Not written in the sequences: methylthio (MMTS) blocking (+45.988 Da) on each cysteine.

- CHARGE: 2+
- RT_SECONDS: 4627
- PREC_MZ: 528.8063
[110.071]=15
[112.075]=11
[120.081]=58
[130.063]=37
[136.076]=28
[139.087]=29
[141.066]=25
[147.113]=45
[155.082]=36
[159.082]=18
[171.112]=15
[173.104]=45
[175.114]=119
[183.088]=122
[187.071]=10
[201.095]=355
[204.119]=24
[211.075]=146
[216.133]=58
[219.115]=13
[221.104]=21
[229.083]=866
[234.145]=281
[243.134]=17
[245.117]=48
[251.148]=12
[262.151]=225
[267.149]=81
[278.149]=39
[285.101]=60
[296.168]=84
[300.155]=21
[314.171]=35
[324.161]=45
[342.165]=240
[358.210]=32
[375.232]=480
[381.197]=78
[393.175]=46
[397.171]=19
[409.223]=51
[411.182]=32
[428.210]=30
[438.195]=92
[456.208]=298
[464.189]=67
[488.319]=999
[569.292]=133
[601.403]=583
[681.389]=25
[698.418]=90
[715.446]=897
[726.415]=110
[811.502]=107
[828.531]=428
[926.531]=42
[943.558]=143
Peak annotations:
b2: 229.08
y2: 262.15
a3: 314.17
b3: 342.17
y3-NH3: 358.21
y3: 375.23
b4-H2O: 438.20
b4: 456.21
y4: 488.32
b5: 569.29
y5: 601.40
y6-NH3: 698.42
y6: 715.45
y7-NH3: 811.50
y7: 828.53
y8-NH3: 926.53
y8: 943.56
Ranking:
* (ac)-ADLNIIISR [good, 90%]
Modifications: acetylation on the N-terminus | Molecular formula: C46H81N13O15 | Precursor mass error: +0.5 ppm | Observed mass: 1055.598 Da | Residues the ladder does not order: S8-R9

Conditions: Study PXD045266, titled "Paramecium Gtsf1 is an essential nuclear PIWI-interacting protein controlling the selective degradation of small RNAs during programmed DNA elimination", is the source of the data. Material from Paramecium triaurelia was analysed. Anti-FLAG M2 agarose IP of whole-cell lysates; on-bead TCEP/MMTS reduction-alkylation and trypsin digestion; nano-LC RP-18 (0-35% ACN, 160 min) on an Orbitrap Elite with data-dependent MS/MS; label-free quantification. Sample conditions: strain: 51; material: whole cells; time: about 1.5 h before onset of autogamy; extract: anti-FLAG immunoprecipitation. Proteolytic enzyme: trypsin. The instrument used was LTQ Orbitrap Elite.